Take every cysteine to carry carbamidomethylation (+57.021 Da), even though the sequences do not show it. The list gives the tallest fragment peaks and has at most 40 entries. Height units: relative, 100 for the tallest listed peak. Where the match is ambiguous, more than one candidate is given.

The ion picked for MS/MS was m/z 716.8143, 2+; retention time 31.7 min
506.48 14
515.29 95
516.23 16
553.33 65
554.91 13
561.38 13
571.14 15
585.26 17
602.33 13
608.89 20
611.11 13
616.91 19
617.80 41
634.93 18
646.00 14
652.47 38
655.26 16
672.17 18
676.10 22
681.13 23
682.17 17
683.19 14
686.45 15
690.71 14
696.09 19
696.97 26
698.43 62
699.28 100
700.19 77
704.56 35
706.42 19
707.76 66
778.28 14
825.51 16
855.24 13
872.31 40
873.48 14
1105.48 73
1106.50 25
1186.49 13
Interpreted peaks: 571.14 y5; 700.19 y6; 872.31 y8; 1186.49 y11; 561.38 b5; 855.24 y8-17; 707.76 p-18^2; 873.48 y8 13C
Candidate: VFDAQGDESSSYK
Match confidence: 90%
Mods: none | Chemical formula: C61H89N15O25 | Precursor error: -0.9 ppm | Matched intensity: 21% | Bond coverage: 4 of 12 | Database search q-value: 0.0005 | Precursor neutral mass: 1431.614 Da | Order not fixed by the main ion series: V1-F2, D3-Q5, G6-D7, S9-K13

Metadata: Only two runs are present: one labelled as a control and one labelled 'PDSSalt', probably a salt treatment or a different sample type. The peptides result from digestion with trypsin. The method of fragmentation was CID. Fragment tolerance: 0.5 m/z.